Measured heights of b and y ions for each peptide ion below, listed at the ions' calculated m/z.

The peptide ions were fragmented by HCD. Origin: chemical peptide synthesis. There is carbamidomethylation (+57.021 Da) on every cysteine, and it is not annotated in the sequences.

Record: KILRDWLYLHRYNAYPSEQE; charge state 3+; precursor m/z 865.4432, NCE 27
148.060  9.9 y1
276.119  10.0 y2
405.162  1.9 y3
544.816  1.9 b8²⁺
589.246  33.0 y5
626.398  3.2 b5
669.888  2.9 b10²⁺
747.938  3.8 b11²⁺
752.310  5.0 y6
886.491  7.7 b13²⁺
922.010  22.2 b14²⁺
1003.542  100.0 b15²⁺
1095.584  8.7 b17²⁺
1160.105  28.5 b18²⁺

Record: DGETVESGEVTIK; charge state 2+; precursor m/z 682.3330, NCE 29
147.113  7.7 y1
173.056  16.6 b2
260.197  5.6 y2
302.098  27.5 b3
361.245  17.7 y3
403.146  23.0 b4
460.313  9.9 y4
502.214  7.0 b5
589.356  2.6 y5
631.257  1.7 b6
646.377  18.2 y6
733.409  43.4 y7
862.452  100.0 y8
904.353  0.9 b9
961.520  39.8 y9
1062.568  34.9 y10

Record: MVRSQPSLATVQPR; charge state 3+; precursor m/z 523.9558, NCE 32
175.119  5.6 y1
231.116  3.1 b2
250.153  2.6 y4²⁺
272.172  21.2 y2
300.677  2.9 y5²⁺
301.658  9.9 b5²⁺
336.195  2.6 y6²⁺
350.184  8.2 b6²⁺
387.217  3.4 b3
393.700  20.5 b7²⁺
400.230  29.2 y3
450.242  6.7 b8²⁺
474.249  3.2 b4
484.780  3.5 y9²⁺
485.761  3.8 b9²⁺
499.299  36.0 y4
536.284  1.9 b10²⁺
600.346  80.2 y5
602.308  65.7 b5
670.376  4.8 y12²⁺
671.383  100.0 y6
698.374  0.8 b13²⁺
719.910  4.4 y13²⁺
784.468  33.3 y7
786.393  30.2 b7
871.500  15.9 y8
899.477  15.6 b8
968.552  2.9 y9
970.514  6.9 b9
1071.562  1.6 b10
1170.630  0.5 b11

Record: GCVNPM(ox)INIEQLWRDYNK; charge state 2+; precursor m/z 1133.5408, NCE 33
147.113  3.8 y1
218.059  100.0 b2
261.156  28.0 y2
317.128  34.5 b3
424.219  20.0 y3
431.171  22.0 b4
528.224  3.9 b5
539.246  13.1 y4
675.259  13.8 b6
695.347  29.8 y5
788.343  11.2 b7
796.415  3.4 y12²⁺
881.426  34.5 y6
918.459  62.3 y14²⁺
975.481  5.2 y15²⁺
994.510  24.8 y7
1122.569  19.8 y8
1251.612  37.6 y9
1364.696  13.9 y10
1478.739  29.0 y11
1591.823  14.5 y12

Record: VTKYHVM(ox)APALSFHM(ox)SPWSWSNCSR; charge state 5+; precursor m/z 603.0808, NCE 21
175.119  3.1 y1
201.123  3.3 b2
262.151  6.1 y2
268.616  3.9 y4²⁺
312.132  15.5 y5²⁺
405.172  21.7 y6²⁺
422.182  18.0 y3
448.688  8.1 y7²⁺
473.744  4.2 b8²⁺
536.225  40.9 y4
557.789  4.0 b10²⁺
611.632  15.1 b16³⁺
614.331  5.8 b11²⁺
623.257  100.0 y5
643.983  4.4 b17³⁺
706.010  22.9 b18³⁺
735.020  31.3 b19³⁺
809.336  18.4 y6
896.368  12.6 y7
916.945  6.3 b16²⁺
1058.511  5.3 b18²⁺
1102.027  2.8 b19²⁺

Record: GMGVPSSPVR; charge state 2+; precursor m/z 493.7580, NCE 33
175.119  2.1 y1
189.069  9.2 b2
246.091  26.0 b3
274.187  0.1 y2
321.682  15.0 y6²⁺
345.159  4.4 b4
371.240  1.4 y3
458.272  2.1 y4
545.304  3.7 y5
642.357  100.0 y6
741.425  0.7 y7
798.447  7.9 y8

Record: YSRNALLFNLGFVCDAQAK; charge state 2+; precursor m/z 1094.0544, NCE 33
147.113  29.2 y1
218.150  60.5 y2
346.208  32.3 y3
407.204  17.4 b3
417.246  100.0 y4
521.247  12.9 b4
532.273  33.1 y5
540.285  6.3 b9²⁺
592.284  22.6 b5
596.827  3.2 b10²⁺
625.338  8.7 b11²⁺
692.303  63.2 y6
698.872  6.2 b12²⁺
705.368  54.6 b6
748.406  2.4 b13²⁺
818.452  85.5 b7
885.935  2.1 b15²⁺
938.440  13.5 y8
965.520  62.5 b8
969.007  2.8 y17²⁺
985.483  2.6 b17²⁺
995.461  46.4 y9
1012.523  7.5 y18²⁺
1021.002  2.0 b18²⁺
1079.563  55.0 b9
1108.546  18.0 y10
1192.647  45.0 b10
1222.589  21.5 y11
1249.669  29.0 b11
1396.737  30.2 b12
1482.741  8.3 y13
1495.806  24.5 b13
1655.836  2.7 b14
1770.863  16.9 b15
1841.900  3.1 b16